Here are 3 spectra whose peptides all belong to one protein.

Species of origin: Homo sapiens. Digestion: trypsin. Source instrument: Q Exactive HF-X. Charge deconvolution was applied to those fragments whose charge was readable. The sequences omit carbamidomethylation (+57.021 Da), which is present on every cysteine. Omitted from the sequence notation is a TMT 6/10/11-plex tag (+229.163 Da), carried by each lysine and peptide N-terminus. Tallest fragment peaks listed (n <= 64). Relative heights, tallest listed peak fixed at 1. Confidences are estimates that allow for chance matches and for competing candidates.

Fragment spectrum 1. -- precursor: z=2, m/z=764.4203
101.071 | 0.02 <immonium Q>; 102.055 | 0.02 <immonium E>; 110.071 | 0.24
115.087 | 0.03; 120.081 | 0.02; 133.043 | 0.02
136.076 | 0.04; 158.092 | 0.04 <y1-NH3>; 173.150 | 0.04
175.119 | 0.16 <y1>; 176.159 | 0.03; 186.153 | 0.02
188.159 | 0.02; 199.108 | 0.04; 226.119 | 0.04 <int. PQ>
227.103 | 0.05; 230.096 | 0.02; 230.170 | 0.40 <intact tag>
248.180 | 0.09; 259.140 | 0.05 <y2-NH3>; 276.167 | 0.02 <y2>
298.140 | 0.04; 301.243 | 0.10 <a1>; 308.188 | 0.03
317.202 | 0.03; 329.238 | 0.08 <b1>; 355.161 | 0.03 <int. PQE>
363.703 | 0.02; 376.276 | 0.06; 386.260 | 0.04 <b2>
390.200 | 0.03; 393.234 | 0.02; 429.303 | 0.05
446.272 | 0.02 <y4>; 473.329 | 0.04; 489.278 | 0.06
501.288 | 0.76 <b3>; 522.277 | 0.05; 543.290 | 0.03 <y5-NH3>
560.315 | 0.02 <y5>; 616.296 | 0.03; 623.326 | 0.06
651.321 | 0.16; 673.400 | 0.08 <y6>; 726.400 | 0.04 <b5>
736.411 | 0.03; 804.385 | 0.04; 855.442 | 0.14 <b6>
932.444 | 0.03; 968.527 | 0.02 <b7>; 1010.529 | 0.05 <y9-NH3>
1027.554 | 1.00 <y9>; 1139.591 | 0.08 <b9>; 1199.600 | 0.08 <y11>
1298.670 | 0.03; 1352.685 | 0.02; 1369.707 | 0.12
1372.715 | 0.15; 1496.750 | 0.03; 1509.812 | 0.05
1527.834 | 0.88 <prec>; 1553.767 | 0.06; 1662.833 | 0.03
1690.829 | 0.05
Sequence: VGDPQELNGITR (0.99)

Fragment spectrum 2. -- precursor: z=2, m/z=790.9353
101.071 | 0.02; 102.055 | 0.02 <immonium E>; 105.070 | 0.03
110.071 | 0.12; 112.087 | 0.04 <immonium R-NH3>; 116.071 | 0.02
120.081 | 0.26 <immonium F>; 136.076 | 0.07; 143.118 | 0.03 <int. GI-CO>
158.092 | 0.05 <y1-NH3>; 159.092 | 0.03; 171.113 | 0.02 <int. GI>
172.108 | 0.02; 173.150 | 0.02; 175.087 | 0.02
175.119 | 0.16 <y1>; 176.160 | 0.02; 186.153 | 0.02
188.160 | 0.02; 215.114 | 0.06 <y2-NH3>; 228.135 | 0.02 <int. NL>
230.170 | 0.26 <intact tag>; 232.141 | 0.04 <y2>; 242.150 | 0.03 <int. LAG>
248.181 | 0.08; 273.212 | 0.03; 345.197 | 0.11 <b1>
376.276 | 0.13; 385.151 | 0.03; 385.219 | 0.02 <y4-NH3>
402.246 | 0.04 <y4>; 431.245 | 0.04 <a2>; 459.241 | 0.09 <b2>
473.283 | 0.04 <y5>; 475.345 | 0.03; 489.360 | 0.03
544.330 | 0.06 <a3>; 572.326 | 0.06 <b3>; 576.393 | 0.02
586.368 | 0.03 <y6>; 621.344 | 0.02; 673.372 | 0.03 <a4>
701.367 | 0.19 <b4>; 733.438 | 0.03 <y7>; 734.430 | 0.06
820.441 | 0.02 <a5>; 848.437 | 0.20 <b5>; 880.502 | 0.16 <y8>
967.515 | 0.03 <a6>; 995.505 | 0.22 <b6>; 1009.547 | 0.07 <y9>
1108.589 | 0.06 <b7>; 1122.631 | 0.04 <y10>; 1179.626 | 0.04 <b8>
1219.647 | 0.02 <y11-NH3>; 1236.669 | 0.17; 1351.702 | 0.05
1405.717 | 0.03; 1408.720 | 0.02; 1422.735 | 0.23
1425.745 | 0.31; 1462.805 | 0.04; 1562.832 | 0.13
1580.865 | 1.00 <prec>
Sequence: DNLEFFLAGIGR (0.99)

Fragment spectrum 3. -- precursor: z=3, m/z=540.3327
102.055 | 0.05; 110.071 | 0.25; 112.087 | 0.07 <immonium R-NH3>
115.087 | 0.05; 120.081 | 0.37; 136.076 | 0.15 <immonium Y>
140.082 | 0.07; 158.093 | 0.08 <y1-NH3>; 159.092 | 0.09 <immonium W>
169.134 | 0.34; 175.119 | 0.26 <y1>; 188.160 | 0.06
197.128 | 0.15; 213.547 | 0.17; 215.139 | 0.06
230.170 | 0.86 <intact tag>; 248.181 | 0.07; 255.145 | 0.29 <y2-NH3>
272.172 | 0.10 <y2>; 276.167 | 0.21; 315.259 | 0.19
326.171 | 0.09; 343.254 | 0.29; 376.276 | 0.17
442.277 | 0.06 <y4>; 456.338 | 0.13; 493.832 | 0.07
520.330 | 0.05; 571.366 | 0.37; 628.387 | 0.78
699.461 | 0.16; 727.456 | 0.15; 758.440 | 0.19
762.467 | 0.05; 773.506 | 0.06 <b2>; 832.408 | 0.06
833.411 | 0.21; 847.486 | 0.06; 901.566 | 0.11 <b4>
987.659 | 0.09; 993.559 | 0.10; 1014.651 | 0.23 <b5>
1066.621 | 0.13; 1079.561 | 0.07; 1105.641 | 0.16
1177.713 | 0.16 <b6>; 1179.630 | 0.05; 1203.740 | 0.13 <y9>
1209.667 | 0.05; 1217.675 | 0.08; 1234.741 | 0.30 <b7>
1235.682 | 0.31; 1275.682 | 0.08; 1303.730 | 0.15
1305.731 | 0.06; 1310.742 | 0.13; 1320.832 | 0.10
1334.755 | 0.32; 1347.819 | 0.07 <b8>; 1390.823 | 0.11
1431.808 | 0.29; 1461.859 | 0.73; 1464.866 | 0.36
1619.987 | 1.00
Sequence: WKAGLYGLPR (0.99)

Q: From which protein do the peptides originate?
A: Fatty acid synthase (FASN, P49327).